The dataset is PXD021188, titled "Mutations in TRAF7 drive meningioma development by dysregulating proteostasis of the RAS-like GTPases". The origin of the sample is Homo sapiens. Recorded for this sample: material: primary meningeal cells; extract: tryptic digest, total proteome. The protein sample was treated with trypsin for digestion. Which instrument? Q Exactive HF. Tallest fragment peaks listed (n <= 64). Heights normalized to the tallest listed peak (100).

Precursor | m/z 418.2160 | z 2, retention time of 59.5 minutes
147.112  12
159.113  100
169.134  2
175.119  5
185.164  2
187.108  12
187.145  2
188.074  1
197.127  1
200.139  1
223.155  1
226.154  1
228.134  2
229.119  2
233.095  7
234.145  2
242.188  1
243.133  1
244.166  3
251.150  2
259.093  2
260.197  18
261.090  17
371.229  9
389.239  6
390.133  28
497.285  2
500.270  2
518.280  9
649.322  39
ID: SVMEELK
Probability: 99%
Lower-ranked matches: none found
Chemical formula: C35H62N8O13S
Theoretical neutral mass: 834.4157 Da
Mass error: +2.1 ppm
Matched intensity: 91%
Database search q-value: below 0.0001
Observed mass: 834.417 Da
Residues the ladder does not order: S1-V2
Explained peaks:
147.11 → y1
159.11 → a2
187.11 → b2
233.10 → internal ME-CO
242.19 → y2-H2O
243.13 → internal EL
259.09 → internal EE
260.20 → y2
261.09 → internal ME
371.23 → y3-H2O
389.24 → y3
390.13 → internal MEE
500.27 → y4-H2O
518.28 → y4
649.32 → y5